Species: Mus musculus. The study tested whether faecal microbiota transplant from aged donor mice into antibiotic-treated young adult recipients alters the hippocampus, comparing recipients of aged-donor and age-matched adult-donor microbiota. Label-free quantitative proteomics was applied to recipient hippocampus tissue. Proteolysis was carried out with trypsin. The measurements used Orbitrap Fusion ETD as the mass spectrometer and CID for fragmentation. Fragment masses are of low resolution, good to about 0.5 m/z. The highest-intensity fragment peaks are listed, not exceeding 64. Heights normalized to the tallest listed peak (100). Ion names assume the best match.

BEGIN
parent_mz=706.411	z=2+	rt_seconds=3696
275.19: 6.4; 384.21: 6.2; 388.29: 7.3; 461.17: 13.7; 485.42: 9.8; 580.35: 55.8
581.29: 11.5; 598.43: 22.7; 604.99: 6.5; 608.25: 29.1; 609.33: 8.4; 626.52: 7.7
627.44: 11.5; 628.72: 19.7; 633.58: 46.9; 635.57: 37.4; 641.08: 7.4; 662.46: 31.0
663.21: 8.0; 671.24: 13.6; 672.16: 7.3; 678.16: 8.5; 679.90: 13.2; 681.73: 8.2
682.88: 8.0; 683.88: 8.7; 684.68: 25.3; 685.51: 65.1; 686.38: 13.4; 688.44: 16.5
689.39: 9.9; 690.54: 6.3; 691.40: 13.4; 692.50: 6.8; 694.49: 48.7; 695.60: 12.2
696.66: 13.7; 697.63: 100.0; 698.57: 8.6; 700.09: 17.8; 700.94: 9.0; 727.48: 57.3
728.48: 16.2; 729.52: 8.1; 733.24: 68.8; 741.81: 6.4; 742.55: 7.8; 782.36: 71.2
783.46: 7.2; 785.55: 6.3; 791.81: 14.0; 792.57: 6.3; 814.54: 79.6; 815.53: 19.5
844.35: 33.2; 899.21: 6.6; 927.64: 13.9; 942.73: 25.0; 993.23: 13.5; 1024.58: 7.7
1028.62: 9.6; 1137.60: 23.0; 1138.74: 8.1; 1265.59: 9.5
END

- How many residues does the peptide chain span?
  A total of 13 residues.

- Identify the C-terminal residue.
  Lysine [K].

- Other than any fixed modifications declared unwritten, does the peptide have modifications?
  Modified: yes (carbamylation on the N-terminus).

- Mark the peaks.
  y2 (275.19), b4 (384.21), y3 (388.29), b5 (485.42), b6-H2O (580.35), b6-H2O isotope (581.29), b6 (598.43), y12-H2O(2+) (626.52), y12(2+) (635.57), b7 (685.51), b7 isotope (686.38), p-H2O(2+) (697.63), y6 (727.48), y6 isotope (728.48), b8 (782.36), b8 isotope (783.46), y7 (814.54), y7 isotope (815.53), y8 (927.64), b10 (1024.58), y9 (1028.62), b11 (1137.60)

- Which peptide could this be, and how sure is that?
  (+43.01)-VLGATLSPELIQK - 90%

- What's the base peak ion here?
  The ion observed at m/z 697.63 is p-H2O(2+). It represents the whole peptide after loss of water.

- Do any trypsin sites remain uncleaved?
  None.